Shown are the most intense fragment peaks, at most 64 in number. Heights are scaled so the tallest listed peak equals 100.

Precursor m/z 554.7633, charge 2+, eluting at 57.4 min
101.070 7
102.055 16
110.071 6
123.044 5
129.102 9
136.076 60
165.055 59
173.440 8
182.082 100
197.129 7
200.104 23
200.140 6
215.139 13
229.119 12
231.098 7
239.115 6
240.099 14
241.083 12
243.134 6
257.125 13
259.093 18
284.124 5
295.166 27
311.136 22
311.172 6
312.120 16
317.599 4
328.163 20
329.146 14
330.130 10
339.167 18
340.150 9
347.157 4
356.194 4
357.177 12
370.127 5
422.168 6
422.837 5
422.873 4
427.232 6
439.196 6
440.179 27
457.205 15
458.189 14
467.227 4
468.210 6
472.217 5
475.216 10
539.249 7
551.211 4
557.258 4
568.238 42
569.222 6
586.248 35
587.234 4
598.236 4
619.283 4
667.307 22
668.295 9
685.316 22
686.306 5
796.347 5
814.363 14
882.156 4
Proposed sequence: EEAQQVELY
Match confidence: 99%
Mods: none | Monoisotopic mass: 1107.5084 Da | Bonds covered: 7 of 8 | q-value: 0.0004 | Source protein: UDP-N-acetylhexosamine pyrophosphorylase (UAP1, Q16222) | Residues: 26-34 | Protein's organism: Homo sapiens | Neutral mass: 1107.512 Da | Order taken from the database: none
Labelled peaks:
- immonium Q, 101.070
- a1, 102.055
- immonium Y, 136.076
- y1, 182.082
- int. AQ, 200.104
- int. EL-CO, 215.139
- int. VE, 229.119
- a2, 231.098
- b2-H2O, 241.083
- int. EL, 243.134
- int. QQ, 257.125
- b2, 259.093
- y2, 295.166
- int. EAQ-H2O, 311.136
- b3-H2O, 312.120
- int. AQQ, 328.163
- int. EAQ, 329.146
- b3, 330.130
- int. QVE-H2O, 339.167
- int. QQV, 356.194
- int. QVE, 357.177
- int. AQQV, 427.232
- b4-H2O, 440.179
- int. EAQQ, 457.205
- b4, 458.189
- b5-H2O, 568.238
- b5-NH3, 569.222
- b5, 586.248
- b6-H2O, 667.307
- b6-NH3, 668.295
- b6, 685.316
- b7-H2O, 796.347
- b7, 814.363

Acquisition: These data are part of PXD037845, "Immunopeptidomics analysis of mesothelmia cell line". The specimen is from Homo sapiens. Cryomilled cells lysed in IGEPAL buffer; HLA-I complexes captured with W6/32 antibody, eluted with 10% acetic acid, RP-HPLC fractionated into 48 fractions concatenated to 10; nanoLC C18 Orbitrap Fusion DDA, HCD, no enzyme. Undigested sample; no protease applied. MS used: Orbitrap Fusion.